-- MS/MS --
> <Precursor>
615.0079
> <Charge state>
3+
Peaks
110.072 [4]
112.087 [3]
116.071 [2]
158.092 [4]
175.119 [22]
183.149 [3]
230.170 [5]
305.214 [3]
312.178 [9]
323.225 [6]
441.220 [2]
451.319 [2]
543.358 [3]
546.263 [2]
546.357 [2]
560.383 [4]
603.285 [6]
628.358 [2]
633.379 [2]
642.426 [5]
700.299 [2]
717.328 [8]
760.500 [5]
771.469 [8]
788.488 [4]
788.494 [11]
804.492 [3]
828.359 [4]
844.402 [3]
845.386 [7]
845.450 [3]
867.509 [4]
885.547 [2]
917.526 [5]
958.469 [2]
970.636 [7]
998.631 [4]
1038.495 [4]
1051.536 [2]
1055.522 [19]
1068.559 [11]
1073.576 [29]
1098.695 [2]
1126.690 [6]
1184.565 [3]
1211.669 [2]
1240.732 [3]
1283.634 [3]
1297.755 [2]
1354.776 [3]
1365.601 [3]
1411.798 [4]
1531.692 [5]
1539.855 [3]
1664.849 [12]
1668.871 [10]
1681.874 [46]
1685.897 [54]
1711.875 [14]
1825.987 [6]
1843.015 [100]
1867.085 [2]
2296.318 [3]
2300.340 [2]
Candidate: [+304.2071]-VRVEPIQNGGGQER
Match probability: 0.99
Modified residues: a TMTpro tag on the N-terminus; Chemical formula: C71[13C]7H132N24[15N]2O25; Calculated monoisotopic mass: 1842.0032 Da; Precursor error: -0.7 ppm; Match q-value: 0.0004; Source protein: Cysteine desulfurase (NFS1, A0A9F2WFV5); Position in protein: 261-274; Observed mass: 1842.002 Da; Order not fixed by the main ion series: V1-R2
Peak annotations:
m/z 112.087: imm(R-NH3)
m/z 158.092: y1-NH3
m/z 175.119: y1
m/z 305.214: whole tag
m/z 543.358: b2-NH3
m/z 546.263: y5
m/z 560.383: b2
m/z 603.285: y6
m/z 642.426: b3-NH3
m/z 700.299: y7-NH3
m/z 717.328: y7
m/z 760.500: a4
m/z 771.469: b4-NH3
m/z 788.494: b4
m/z 828.359: y8-NH3
m/z 845.386: y8
m/z 885.547: b5
m/z 958.469: y9
m/z 970.636: a6
m/z 998.631: b6
m/z 1038.495: y10-NH3
m/z 1055.522: y10
m/z 1098.695: a7
m/z 1126.690: b7
m/z 1184.565: y11
m/z 1240.732: b8
m/z 1283.634: y12
m/z 1297.755: b9
m/z 1354.776: b10
m/z 1411.798: b11
m/z 1539.855: b12
m/z 1843.015: parent

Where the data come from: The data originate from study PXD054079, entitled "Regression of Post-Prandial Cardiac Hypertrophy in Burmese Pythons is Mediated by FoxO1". The sample originates from Python bivittatus. Experimental condition: material: heart ventricle tissue; mixed: pooled feeding timepoints (TMT multiplex). Enzyme: trypsin. Spectra were acquired on Q Exactive HF-X. Fragment m/z values are singly charged equivalents where a charge could be assigned, and as recorded otherwise.